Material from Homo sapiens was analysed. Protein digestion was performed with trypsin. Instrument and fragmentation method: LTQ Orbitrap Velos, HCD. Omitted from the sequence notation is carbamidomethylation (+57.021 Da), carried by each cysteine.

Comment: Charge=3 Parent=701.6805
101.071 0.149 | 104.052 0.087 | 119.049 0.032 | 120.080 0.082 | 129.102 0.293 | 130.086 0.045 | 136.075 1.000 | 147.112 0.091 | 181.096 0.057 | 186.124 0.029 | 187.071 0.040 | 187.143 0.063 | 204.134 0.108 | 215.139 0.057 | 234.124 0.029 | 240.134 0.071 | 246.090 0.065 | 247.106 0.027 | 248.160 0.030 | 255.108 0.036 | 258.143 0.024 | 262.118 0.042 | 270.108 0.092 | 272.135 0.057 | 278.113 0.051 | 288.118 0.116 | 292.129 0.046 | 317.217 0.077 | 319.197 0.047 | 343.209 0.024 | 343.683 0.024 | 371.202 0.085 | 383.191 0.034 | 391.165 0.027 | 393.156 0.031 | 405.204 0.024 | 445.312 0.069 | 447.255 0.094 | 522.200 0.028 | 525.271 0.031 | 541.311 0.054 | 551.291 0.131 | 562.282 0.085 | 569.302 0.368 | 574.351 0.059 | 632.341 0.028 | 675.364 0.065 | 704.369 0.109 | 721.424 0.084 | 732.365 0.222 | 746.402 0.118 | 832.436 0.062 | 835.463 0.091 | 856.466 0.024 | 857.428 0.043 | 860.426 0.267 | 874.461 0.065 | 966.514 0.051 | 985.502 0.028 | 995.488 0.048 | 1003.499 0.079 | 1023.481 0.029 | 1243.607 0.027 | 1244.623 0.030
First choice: DRVPTYQYNMNFEKLGK
Assignment confidence: near certain
Next best: none close
PTMs: none | Calculated monoisotopic mass: 2102.0255 Da | Mass error: -2.8 ppm | Intensity explained: 75% | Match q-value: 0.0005 | From protein: Caspase-7 (CASP7, P55210) | Position in protein: 53-69 | Measured neutral mass: 2102.020 Da
Annotation: imm(Q) = 101.071 | imm(M) = 104.052 | imm(F) = 120.080 | y1-18 = 129.102 | y1-17 = 130.086 | imm(Y) = 136.075 | y1 = 147.112 | y2-18 = 186.124 | y2 = 204.134 | int(NF-28) = 234.124 | int(EK-18) = 240.134 | int(NM) = 246.090 | b2-17 = 255.108 | int(EK) = 258.143 | int(NF) = 262.118 | b2 = 272.135 | int(YN) = 278.113 | int(YQ) = 292.129 | y3 = 317.217 | a3 = 343.209 | b3 = 371.202 | int(MNF) = 393.156 | y4 = 445.312 | int(MNFE) = 522.200 | a5 = 541.311 | b5-18 = 551.291 | b5 = 569.302 | y5 = 574.351 | a6 = 704.369 | y6 = 721.424 | b6 = 732.365 | y7 = 835.463 | b7 = 860.426 | y8 = 966.514 | y16-18^2 = 985.502 | a8 = 995.488 | b8 = 1023.481 | y10 = 1243.607
Another precursor seems to contribute: ADTLEQAIDGAATK, charge 2, m/z 702.35; its peaks: b2 = 187.071 | y2 = 248.160 | b3 = 288.118 | y3 = 319.197 | y5 = 447.255 | y6 = 562.282 | y7 = 675.364 | y8 = 746.402 | y9 = 874.461 | y10 = 1003.499